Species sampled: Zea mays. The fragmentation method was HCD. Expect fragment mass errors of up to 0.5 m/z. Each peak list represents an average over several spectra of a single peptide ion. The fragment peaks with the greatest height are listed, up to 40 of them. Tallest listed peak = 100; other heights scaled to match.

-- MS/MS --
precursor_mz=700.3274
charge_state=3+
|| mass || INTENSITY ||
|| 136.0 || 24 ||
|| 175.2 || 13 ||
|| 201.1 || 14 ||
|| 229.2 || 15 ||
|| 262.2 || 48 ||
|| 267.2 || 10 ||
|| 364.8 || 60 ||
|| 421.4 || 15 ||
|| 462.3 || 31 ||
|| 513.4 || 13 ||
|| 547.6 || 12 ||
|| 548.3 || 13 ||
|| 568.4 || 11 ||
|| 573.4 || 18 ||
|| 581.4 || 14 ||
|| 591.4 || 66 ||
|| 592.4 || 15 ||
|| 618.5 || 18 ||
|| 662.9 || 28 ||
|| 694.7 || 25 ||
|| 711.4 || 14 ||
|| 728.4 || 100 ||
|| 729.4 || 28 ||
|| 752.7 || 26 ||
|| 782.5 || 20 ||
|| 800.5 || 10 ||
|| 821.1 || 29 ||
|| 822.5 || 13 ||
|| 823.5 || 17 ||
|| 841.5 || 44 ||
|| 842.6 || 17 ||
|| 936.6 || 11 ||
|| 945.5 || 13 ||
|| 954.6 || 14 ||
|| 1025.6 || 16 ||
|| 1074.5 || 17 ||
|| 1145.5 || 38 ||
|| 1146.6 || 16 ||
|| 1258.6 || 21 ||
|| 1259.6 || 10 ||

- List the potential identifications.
  LDETHDAYEALLHEAESR (99%)

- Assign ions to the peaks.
    175.2 y1 +R
  262.2 y2 +S
  462.3 y4 +AE
  591.4 y5 +E
  728.4 y6 +H
  364.8 y6 2+
  841.5 y7 +L
  421.4 y7 2+
  954.6 y8 +L
  1025.6 y9 +A
  513.4 y9 2+
  752.7 y13 2+
  821.1 y14 2+ +H
  581.4 y15 3+ +T
  662.9 y17 3+ +DE
  229.2 b2 +LD
  711.4 b6
  782.5 b7 +A
  945.5 b8 +Y
  1074.5 b9 +E
  1145.5 b10 +A
  1258.6 b11 +L
  823.5 y7-H2O
  201.1 a2
  573.4 b10 2+ or y5-H2O
  136.0 immonium Y
  592.4 y5 iso1
  729.4 y6 iso1
  842.6 y7 iso1
  1146.6 b10 iso1
  1259.6 b11 iso1

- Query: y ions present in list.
  y1, y2, y4, y5, y6, y7, y8, y9, y13, y14, y15 and y17.